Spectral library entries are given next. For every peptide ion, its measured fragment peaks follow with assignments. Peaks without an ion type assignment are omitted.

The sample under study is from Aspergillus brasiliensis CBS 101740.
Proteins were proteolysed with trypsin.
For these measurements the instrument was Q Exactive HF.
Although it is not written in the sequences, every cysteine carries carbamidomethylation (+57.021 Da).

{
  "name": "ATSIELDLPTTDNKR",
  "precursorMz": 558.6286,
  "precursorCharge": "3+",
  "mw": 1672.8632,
  "peakList": [[145.10,179,"a2"],[155.08,86,"b2-H2O"],[158.09,71,"y1-NH3"],[173.09,118,"b2"],[175.12,258,"y1"],[242.11,143,"b3-H2O"],[340.15,160,"internal ELD-H2O"],[358.16,186,"internal ELD"],[416.22,194,"y7++"],[633.33,123,"y5"],[642.33,88,"y11-H2O++"],[734.38,117,"y6"],[831.43,999,"y7"],[944.51,94,"y8"],[1059.54,147,"y9"]]
}
Confidence: 99%

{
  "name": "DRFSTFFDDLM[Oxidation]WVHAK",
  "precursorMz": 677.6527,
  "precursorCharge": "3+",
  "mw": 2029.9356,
  "peakList": [[147.11,165,"y1"],[159.09,226,"W immonium"],[209.10,258,"internal HA"],[355.21,588,"y3"],[589.27,332,"b5-H2O"],[607.29,465,"b5"],[640.35,437,"y5"],[726.36,259,"a6"],[754.35,918,"b6"],[787.39,372,"y6"],[1016.45,315,"b8"],[1131.47,999,"b9"]]
}
Confidence: 99%

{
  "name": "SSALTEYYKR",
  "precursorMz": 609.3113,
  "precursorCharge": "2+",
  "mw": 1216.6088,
  "peakList": [[86.10,230,"L/I immonium"],[102.06,80,"E immonium"],[131.08,115,"internal SA-CO"],[147.08,186,"a2"],[157.06,203,"b2-H2O"],[159.08,82,"internal SA"],[175.07,187,"b2"],[175.12,450,"y1"],[215.14,70,"internal LT"],[228.10,894,"b3-H2O"],[246.11,500,"b3"],[430.22,97,"y6++"],[466.27,104,"y3"],[477.75,76,"y7-H2O++"],[486.76,149,"y7++"],[513.28,71,"y8-H2O++"],[629.34,266,"y4"],[758.38,351,"y5"],[842.40,71,"y6-NH3"],[859.43,999,"y6"],[972.52,319,"y7"],[1043.55,159,"y8"]]
}
Confidence: 99%

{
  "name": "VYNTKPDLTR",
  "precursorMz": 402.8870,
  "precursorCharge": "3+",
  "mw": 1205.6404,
  "peakList": [[84.08,182,"K-NH3 immonium"],[86.10,254,"L/I immonium"],[136.08,918,"Y immonium"],[175.12,516,"y1"],[212.14,84,"internal TK-H2O"],[216.10,106,"internal NT"],[230.15,154,"internal TK"],[235.14,295,"a2"],[278.11,131,"internal YN"],[365.22,134,"y6++"],[389.25,194,"y3"],[472.76,116,"y8++"],[504.27,73,"y4"],[601.33,999,"y5"],[729.42,133,"y6"]]
}
Confidence: 99%

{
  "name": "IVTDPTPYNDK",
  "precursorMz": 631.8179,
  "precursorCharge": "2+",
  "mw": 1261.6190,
  "peakList": [[129.10,370,"y1-H2O"],[185.16,999,"a2"],[199.11,116,"internal PT"],[213.16,451,"b2"],[376.18,144,"y3"],[417.70,100,"y7++"],[490.19,87,"internal PYND"],[636.30,545,"y5"],[834.39,448,"y7"],[949.42,102,"y8"],[1050.47,222,"y9"]]
}
Confidence: 99%

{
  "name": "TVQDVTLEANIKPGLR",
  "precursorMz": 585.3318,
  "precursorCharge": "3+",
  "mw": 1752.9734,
  "peakList": [[173.13,999,"a2"],[175.12,133,"y1"],[187.14,106,"internal TL-CO"],[201.12,253,"b2"],[215.14,100,"internal TL"],[243.13,86,"internal LE"],[244.09,153,"internal QD"],[343.16,55,"internal VQD"],[427.18,94,"b4-NH3"],[434.77,153,"y8++"],[442.28,422,"y4"],[555.84,77,"y10++"],[570.37,171,"y5"],[606.36,202,"y11++"],[683.46,65,"y6"],[768.42,52,"y14-H2O++"],[768.93,114,"y14-NH3++"],[777.44,66,"y14++"],[797.50,126,"y7"],[868.53,217,"y8"],[997.58,230,"y9"],[1110.66,97,"y10"]]
}
Confidence: 99%